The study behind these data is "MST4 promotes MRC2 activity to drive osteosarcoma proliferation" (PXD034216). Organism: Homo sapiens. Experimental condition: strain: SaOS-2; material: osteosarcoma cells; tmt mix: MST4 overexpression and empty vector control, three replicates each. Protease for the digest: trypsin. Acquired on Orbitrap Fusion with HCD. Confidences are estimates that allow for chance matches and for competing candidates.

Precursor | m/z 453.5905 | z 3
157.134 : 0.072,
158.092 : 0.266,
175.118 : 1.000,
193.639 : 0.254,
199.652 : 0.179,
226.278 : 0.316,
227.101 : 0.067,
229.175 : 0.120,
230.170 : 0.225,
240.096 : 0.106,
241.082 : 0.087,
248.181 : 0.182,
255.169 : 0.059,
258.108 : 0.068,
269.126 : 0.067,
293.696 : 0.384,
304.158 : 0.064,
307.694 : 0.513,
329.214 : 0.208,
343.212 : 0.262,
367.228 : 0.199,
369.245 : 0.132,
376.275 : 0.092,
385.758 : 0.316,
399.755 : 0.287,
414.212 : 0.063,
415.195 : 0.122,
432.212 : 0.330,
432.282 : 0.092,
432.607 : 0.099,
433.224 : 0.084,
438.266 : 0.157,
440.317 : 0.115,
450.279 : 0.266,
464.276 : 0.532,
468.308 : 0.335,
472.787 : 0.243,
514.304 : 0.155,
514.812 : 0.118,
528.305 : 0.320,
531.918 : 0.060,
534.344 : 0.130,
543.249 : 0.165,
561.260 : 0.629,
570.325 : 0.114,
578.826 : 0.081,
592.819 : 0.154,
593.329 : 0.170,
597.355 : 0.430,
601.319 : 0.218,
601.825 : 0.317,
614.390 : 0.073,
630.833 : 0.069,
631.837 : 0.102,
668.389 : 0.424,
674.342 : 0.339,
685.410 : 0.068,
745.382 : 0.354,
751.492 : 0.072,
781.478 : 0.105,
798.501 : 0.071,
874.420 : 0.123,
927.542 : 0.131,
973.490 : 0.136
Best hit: [TMT6plex]-RVEALEQER 99%
Modified residues: a TMT 6/10/11-plex tag on the N-terminus | Formula: C54[13C]4H100N17[15N]O19 | Calculated monoisotopic mass: 1357.7517 Da | Precursor mass error: -1.5 ppm | Matched intensity: 60% | Bonds covered: 8 of 8 | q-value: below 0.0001 | Source protein: TBC1 domain family member 2A (TBC1D2, Q9BYX2) | Protein positions: 375-383 | Protein's organism: Homo sapiens | Order taken from the database: none
Peak labels: y_1-NH3 (158.092) | y_1 (175.118) | b_1++ (193.639) | whole tag (230.170) | EQ-H2O internal (240.096) | EQ internal (258.108) | y_2 (304.158) | b_3++ (307.694) | b_4++ (343.212) | b_5++ (399.755) | y_3-H2O (414.212) | y_3-NH3 (415.195) | y_3 (432.212) | b_6++ (464.276) | b_2-NH3 (468.308) | b_7++ (528.305) | y_4-H2O (543.249) | y_4 (561.260) | b_8++ (592.819) | b_3-NH3 (597.355) | b_4-NH3 (668.389) | y_5 (674.342) | b_4 (685.410) | y_6 (745.382) | b_5-NH3 (781.478) | b_5 (798.501) | y_7 (874.420) | b_6 (927.542) | y_8 (973.490)